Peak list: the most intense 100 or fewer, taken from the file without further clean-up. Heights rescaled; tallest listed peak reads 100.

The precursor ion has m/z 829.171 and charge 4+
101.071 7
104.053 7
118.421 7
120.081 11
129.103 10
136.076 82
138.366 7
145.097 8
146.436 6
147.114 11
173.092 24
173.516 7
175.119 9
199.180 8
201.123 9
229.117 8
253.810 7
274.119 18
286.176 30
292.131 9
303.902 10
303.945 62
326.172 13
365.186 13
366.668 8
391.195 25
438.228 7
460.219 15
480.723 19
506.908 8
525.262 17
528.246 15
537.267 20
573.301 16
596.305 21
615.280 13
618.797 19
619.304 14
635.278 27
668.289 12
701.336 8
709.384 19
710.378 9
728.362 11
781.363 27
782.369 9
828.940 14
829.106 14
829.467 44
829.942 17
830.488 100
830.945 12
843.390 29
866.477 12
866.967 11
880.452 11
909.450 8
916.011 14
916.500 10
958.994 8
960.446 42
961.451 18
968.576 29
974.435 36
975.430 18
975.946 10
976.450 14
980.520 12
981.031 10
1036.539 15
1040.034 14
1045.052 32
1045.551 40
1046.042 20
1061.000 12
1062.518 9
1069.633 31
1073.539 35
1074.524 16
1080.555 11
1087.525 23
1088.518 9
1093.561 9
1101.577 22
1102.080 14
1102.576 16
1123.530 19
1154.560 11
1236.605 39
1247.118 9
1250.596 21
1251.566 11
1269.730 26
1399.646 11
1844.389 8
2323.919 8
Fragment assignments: [(147.114, "y(1)"), (438.228, "y(4)"), (525.262, "y(5)"), (596.305, "y(6)"), (709.384, "y(7)"), (1080.555, "y(11)"), (668.289, "b(6)"), (781.363, "b(7)"), (880.452, "b(8)"), (1123.530, "b(10)"), (1236.605, "b(11)"), (618.797, "b(11) 2+"), (1399.646, "b(12)"), (975.946, "b(18) 2+"), (1061.000, "b(20) 2+"), (129.103, "y(1)-H2O"), (391.195, "internal IYGG"), (101.071, "immonium Q"), (104.053, "immonium M"), (120.081, "immonium F"), (136.076, "immonium Y"), (619.304, "b(11) 2+ isotope"), (782.369, "b(7) isotope"), (976.450, "b(18) 2+ isotope")]
Peptide: HANVDMLVQDIYGGAHQTLGLSGNLIASSFGK (very likely, 90%)
PTMs: none
Elemental formula: C145H229N41O46S
Intensity explained: 25%
Bond coverage: 14 of 31
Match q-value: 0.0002
From protein: 4'-phosphopantetheine phosphatase (Pank4, Q80YV4)
Protein positions: 247-278
Precursor neutral mass: 3312.655 Da
Order not fixed by the main ion series: H1-M6, Q9-D10, G13-T18, L19-G20, S22-L25, S29-G31

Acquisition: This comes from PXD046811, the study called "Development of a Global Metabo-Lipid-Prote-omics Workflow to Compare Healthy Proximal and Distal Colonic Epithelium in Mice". Source species: Mus musculus. Recorded for this sample: genotype: wild type; health: healthy. Cleavage enzyme: trypsin. Fragmentation: HCD; instrument: Q Exactive HF-X.